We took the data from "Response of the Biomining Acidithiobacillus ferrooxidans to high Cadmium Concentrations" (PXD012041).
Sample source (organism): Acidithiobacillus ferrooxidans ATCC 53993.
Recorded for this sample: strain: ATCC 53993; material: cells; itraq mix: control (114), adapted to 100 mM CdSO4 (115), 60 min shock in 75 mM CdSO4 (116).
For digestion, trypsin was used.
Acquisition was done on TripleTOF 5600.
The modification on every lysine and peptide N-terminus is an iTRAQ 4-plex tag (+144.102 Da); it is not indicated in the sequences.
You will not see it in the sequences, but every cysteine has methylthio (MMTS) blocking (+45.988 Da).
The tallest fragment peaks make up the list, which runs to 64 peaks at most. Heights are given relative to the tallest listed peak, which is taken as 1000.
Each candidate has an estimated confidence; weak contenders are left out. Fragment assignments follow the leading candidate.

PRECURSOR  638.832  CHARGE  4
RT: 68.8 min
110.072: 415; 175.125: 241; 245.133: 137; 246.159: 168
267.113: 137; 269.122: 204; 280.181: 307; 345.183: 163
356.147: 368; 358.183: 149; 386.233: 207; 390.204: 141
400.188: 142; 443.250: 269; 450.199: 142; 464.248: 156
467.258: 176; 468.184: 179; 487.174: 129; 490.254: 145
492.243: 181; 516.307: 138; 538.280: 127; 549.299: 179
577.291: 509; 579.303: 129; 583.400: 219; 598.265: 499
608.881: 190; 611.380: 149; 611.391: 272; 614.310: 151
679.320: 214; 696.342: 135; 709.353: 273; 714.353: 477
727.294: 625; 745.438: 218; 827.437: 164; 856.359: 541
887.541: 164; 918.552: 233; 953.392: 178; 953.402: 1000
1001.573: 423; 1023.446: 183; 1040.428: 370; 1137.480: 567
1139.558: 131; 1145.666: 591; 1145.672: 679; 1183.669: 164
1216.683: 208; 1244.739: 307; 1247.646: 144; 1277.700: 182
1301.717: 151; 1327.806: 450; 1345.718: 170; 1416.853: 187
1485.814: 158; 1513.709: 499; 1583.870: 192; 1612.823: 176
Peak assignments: y4 (490.254); y5 +S (577.291); y6 +H (714.353); y7 +I (827.437); b2 +EA (345.183); b13 (1513.709); y6-H2O (696.342); a1 (246.159); imm H (110.072)
Match: EAFGEGGGIERHEVIIHSEVSR (0.90)
Elemental formula: C107[13C]3H174N33[15N]O36
Cleavages seen: 6 of 21
Source protein: Antibiotic biosynthesis monooxygenase (DN052_09650, A0A2W1K2C7)
Residues: 83-104